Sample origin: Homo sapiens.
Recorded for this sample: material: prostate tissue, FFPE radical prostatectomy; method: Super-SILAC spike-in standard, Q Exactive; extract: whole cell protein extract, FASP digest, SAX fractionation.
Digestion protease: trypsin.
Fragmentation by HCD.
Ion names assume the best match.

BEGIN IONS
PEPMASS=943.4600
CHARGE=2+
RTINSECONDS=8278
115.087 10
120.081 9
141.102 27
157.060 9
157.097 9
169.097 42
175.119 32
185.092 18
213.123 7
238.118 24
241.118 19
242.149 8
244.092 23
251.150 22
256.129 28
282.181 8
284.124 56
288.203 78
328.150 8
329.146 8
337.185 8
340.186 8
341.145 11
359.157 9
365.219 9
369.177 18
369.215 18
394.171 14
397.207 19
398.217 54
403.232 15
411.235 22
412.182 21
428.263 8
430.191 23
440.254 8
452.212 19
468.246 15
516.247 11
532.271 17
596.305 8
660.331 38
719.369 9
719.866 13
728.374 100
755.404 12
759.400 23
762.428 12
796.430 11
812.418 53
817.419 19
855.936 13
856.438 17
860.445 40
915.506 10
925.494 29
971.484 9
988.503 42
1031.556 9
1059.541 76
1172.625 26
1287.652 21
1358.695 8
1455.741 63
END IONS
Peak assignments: 728.374: y13^2 | 288.203: y2 | 1059.541: y9 | 1455.741: y13 | 284.124: int(PAD) | 812.418: y15^2 | 988.503: y8 | 169.097: int(PA) | 860.445: y7 | 660.331: y5 | 175.119: y1 | 256.129: int(SPA) | 141.102: int(PA-CO) | 1172.625: y10 | 238.118: int(SPA-H2O) | 244.092: b3-H2O | 430.191: b5 | 759.400: y6 | 1287.652: y11 | 412.182: b5-H2O | 397.207: int(PADI) | 452.212: int(PAPAD) | 185.092: int(SP) | 532.271: y4 | 856.438: y16^2 13C | 468.246: int(PADIA) | 403.232: y3 | 855.936: y16^2 | 719.866: y13-NH3^2 | 341.145: b4-H2O | 719.369: y13-H2O^2 | 359.157: b4 | 157.097: int(SP-CO) | 157.060: b2-H2O | 971.484: y8-NH3 | 337.185: int(PAPA) | 596.305: int(PADIAQ) | 1358.695: y12
ID: SSSPAPADIAQTVQEDLR as its M+1 isotope
Probability: 90%
Runners-up: none found
Elemental formula: C78H129N23O31
Intensity explained: 74%
Residues whose order the peaks leave open: none